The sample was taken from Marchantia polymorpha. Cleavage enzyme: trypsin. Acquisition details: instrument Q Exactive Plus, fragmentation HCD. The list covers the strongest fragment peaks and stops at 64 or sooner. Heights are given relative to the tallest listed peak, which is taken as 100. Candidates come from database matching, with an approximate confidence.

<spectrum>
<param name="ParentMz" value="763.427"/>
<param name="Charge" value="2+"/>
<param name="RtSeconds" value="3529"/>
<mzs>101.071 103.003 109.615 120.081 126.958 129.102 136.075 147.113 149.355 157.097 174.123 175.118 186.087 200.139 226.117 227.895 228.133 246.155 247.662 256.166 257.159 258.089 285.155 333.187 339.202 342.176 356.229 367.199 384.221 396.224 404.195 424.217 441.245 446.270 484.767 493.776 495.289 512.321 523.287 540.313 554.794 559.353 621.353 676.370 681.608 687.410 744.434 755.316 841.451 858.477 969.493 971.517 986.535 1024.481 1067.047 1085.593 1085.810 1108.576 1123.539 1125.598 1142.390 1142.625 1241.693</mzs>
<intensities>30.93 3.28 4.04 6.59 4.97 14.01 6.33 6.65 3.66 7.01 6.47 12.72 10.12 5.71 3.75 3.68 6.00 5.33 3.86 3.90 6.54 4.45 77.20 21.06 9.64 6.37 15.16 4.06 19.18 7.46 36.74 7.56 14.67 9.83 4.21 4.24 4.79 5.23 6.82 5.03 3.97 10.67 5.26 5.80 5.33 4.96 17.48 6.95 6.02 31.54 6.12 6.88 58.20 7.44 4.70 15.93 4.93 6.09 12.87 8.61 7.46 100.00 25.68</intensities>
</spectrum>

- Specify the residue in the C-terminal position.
  Arginine, R.

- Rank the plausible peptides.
  VGQVGVQNGQLLSAR - 0.99

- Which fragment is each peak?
  - 101.071: imm. Q
- 129.102: a2
- 157.097: b2
- 175.118: y1
- 186.087: int. GQ
- 200.139: int. QV-CO
- 228.133: int. QV
- 246.155: y2
- 256.166: int. VGV
- 257.159: a3
- 285.155: b3
- 333.187: y3
- 342.176: int. VQN
- 356.229: a4
- 367.199: b4-NH3
- 384.221: b4
- 424.217: b5-NH3
- 441.245: b5
- 446.270: y4
- 484.767: y9-H2O++
- 493.776: y9++
- 512.321: a6
- 523.287: b6-NH3
- 540.313: b6
- 559.353: y5
- 621.353: y12++
- 676.370: y13-H2O++
- 687.410: y6
- 744.434: y7
- 841.451: y8-NH3
- 858.477: y8
- 986.535: y9
- 1125.598: y11-NH3
- 1142.625: y11
- 1241.693: y12